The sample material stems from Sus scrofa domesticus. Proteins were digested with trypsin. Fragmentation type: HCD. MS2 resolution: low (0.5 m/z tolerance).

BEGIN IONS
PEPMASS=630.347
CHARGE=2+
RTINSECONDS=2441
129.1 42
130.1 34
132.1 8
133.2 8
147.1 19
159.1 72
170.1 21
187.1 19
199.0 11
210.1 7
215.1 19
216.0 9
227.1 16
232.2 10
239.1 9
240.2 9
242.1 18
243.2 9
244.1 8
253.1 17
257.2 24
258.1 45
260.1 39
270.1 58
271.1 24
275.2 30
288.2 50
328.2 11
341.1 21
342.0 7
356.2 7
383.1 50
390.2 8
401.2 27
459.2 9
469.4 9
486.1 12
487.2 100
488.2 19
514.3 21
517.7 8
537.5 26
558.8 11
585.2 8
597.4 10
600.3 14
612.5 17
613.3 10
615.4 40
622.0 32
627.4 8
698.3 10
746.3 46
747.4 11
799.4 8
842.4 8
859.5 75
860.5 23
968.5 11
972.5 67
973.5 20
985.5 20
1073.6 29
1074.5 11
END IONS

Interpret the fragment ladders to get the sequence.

For precursor m/z 630.347 and charge 2+: neutral mass 1258.679 Da.

y ions in order from the C-terminus, measured from water plus a proton (19.018):
y1 147.1: +128.1 = K/Q
y2 275.2: +128.1 = K/Q
y3 390.2: +115.0 = D
y4 487.2: +97.0 = P
y5 615.4: +128.2 = K/Q
y6 746.3: +130.9 = M
y7 859.5: +113.2 = L/I
y8 972.5: +113.0 = L/I
y9 1073.6: +101.1 = T
Whole peptide (MH+) minus the last y ion: 186.1 = W

b-ion ladder, read starting at the N-terminus, from a single proton (1.007):
b2 288.2: +287.2 = a gap that fits M + R, or T + W (order open)
b3 401.2: +113.0 = L/I
b4 514.3: +113.1 = L/I
b 985.5: +471.2 = a gap of unknown composition
Delta (MH+ - H2O - last b): 256.2 = perhaps K/Q + K/Q

Spectrum assigned to WTILMKPDQK (calc. 1258.674 Da). The steps do not tell L from I or K from Q, so the letters chosen there are not shown by the ladders.

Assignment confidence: confident
Fragment assignments: y1-H2O 129.1, y1 147.1, y2-H2O 257.2, y2-NH3 258.1, a2 260.1, b2-H2O 270.1, y2 275.2, b2 288.2, b3-H2O 383.1, y3 390.2, b3 401.2, y4 487.2, y4 M+1 488.2, b4 514.3, y9(2+) 537.5, y5 615.4, b5-H2O 627.4, y6 746.3, y6 M+1 747.4, y7 859.5, y7 M+1 860.5, b8-NH3 968.5, y8 972.5, y8 M+1 973.5, b8 985.5, y9 1073.6, y9 M+1 1074.5